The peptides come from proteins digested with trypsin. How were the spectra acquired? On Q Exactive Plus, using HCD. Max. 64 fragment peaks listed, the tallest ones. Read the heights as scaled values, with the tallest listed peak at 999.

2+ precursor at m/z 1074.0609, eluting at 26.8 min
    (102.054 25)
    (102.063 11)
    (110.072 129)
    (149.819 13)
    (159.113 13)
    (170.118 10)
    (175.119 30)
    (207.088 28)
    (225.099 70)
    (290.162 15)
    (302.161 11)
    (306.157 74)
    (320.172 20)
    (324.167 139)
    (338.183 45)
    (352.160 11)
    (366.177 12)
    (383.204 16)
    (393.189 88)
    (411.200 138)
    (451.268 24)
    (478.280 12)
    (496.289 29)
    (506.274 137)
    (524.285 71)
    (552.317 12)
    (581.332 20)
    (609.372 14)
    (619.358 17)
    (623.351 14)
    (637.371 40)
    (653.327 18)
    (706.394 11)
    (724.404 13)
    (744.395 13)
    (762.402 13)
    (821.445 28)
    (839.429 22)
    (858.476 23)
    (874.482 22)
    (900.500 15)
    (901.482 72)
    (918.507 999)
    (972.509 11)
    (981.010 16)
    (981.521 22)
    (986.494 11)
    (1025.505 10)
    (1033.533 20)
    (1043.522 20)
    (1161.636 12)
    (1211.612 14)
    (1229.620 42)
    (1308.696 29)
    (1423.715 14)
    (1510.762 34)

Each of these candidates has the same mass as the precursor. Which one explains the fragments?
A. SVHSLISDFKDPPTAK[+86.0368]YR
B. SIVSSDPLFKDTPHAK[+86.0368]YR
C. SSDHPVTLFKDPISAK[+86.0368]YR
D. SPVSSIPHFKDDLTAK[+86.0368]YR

Candidate A.

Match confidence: fairly confident, 90%
Interpreted peaks: 918.507 (y7) | 324.167 (b3) | 411.200 (b4) | 506.274 (b5-18) | 110.072 (imm H) | 393.189 (b4-18) | 306.157 (b3-18) | 901.482 (y7-17) | 524.285 (b5) | 225.099 (internal HS) | 338.183 (y2) | 1229.620 (b11) | 637.371 (b6) | 1510.762 (y12) | 175.119 (y1) | 1308.696 (y10) | 496.289 (a5) | 207.088 (internal HS-18) | 821.445 (y6) | 451.268 (internal HSLI) | 839.429 (b8) | 581.332 (internal PPTAK[+86.0368]) | 320.172 (y2-18) | 1033.533 (y8) | 619.358 (b6-18) | 981.010 (y16^2) | 383.204 (a4) | 900.500 (y7-18) | 1211.612 (b11-18) | 609.372 (a6) | 1423.715 (b13) | 623.351 (y4) | 744.395 (internal PPTAK[+86.0368]Y) | 159.113 (a2) | 724.404 (b7) | 552.317 (y3) | 1161.636 (y9) | 972.509 (y16-17^2) | 706.394 (b7-18) | 986.494 (b9)